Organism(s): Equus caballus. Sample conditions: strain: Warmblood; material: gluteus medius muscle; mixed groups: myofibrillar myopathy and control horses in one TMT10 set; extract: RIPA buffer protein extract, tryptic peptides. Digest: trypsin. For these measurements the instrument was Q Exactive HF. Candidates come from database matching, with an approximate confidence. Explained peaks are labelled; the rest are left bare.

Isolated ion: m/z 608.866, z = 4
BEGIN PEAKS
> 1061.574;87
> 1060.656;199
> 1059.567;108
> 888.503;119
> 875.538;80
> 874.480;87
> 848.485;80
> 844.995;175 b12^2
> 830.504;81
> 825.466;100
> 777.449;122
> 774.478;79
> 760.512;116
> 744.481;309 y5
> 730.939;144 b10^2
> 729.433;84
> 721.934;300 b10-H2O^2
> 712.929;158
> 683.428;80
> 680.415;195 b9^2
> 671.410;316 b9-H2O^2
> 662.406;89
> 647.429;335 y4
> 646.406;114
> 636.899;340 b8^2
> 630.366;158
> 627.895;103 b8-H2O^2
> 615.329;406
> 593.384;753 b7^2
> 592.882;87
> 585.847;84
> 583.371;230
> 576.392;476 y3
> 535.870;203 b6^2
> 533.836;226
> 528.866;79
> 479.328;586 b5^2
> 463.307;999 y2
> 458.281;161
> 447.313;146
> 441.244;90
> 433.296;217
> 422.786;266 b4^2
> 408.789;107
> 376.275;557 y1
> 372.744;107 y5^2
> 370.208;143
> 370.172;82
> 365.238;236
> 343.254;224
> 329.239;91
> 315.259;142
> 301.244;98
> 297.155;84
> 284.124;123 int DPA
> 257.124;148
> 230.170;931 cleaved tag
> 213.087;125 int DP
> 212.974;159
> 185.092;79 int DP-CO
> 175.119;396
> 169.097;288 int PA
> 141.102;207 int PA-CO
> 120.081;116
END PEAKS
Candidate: (tmt)-K(tmt)GSLLIDSSTIDPAISK(tmt) (prob. 0.99)
PTMs: a TMT 6/10/11-plex tag on the N-terminus, a TMT 6/10/11-plex tag on K1 and a TMT 6/10/11-plex tag on K17
Elemental formula: C100[13C]12H193N22[15N]3O33
Explained intensity: 58%
Bonds covered: 12 of 16
Protein: 3-hydroxyisobutyrate dehydrogenase (HIBADH, F6XXT9)
Taxon: Equus caballus
Measured neutral mass: 2431.435 Da
Residues the ladder does not order: K1-L4, I11-D12